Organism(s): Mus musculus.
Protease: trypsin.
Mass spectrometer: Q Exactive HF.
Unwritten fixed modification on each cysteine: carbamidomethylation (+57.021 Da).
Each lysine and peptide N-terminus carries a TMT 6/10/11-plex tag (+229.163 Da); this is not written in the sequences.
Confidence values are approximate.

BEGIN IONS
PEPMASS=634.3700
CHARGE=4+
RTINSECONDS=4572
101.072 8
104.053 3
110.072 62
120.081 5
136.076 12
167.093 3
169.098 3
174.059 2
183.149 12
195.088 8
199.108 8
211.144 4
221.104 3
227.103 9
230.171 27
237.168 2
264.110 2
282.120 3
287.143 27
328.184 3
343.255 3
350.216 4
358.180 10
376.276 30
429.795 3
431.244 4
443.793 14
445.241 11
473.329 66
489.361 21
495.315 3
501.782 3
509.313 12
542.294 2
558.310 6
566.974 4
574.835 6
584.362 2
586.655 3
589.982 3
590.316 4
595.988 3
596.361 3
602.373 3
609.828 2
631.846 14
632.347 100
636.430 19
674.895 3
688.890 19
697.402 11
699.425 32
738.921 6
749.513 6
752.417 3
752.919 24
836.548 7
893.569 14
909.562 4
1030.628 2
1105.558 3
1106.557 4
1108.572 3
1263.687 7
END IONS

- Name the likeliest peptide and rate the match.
  LKGEMMDLQHGSLFLK
Confidence in the match: 99%

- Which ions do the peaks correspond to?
  - 101.072: Imm-Q
- 104.053: Imm-M
- 110.072: Imm-H
- 120.081: Imm-F
- 167.093: internal-HG-28
- 195.088: internal-HG
- 230.171: cleaved tag
- 264.110: internal-HGS-18
- 282.120: internal-HGS
- 343.255: b1
- 376.276: y1
- 443.793: b4^2
- 489.361: y2
- 509.313: b5^2
- 566.974: b11^3
- 574.835: b6^2
- 595.988: b12^3
- 632.347: b7^2
- 636.430: y3
- 688.890: b8^2
- 749.513: y4
- 752.919: b9^2
- 836.548: y5
- 893.569: y6
- 1030.628: y7
- 1263.687: b7

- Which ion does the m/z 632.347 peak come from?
  At m/z 632.347: b7^2, corresponding to the first 7 residues (LKGEMMD), charge 2+.

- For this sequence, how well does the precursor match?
  Expected m/z 634.3665; deviation +5.5 ppm.

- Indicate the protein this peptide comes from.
  L-lactate dehydrogenase A chain (Ldha, P06151), residues 58 to 73.